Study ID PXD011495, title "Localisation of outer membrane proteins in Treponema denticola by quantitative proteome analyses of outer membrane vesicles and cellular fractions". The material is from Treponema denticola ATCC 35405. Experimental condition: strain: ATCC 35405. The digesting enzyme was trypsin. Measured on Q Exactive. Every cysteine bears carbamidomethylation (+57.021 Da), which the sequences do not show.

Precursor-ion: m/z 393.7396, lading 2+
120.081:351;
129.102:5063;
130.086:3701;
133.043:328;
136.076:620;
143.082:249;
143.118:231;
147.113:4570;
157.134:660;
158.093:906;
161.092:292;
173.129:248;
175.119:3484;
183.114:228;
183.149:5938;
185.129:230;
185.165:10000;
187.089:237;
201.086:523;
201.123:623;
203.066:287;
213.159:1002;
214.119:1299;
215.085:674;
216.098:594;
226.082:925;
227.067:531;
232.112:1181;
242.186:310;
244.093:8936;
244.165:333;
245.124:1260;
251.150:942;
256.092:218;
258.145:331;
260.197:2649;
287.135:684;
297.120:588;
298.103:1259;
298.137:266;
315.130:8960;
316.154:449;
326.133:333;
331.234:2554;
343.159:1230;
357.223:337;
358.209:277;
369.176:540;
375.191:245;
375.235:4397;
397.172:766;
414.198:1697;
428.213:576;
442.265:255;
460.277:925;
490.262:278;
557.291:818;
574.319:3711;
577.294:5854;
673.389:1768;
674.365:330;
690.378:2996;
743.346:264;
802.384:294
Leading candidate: LVNEAIK
Probability correct: 0.99
Mods: none; Precursor error: -0.1 ppm; Intensity explained: 49%; Backbone bonds with an ion: 6 of 6; Source protein: Alanine--tRNA ligase (alaS, P61708); Protein positions: 514-520; Species: Treponema denticola
Fragment ions: 129.102 (y(1)-18), 130.086 (y(1)-17), 147.113 (y(1)), 185.165 (a(2)), 213.159 (b(2)), 242.186 (y(2)-18), 260.197 (y(2)), 297.120 (int(NEA-18)), 315.130 (int(NEA)), 331.234 (y(3)), 343.159 (int(VNE)), 414.198 (int(VNEA)), 428.213 (int(NEAI)), 442.265 (y(4)-18), 460.277 (y(4)), 557.291 (y(5)-17), 574.319 (y(5)), 673.389 (y(6))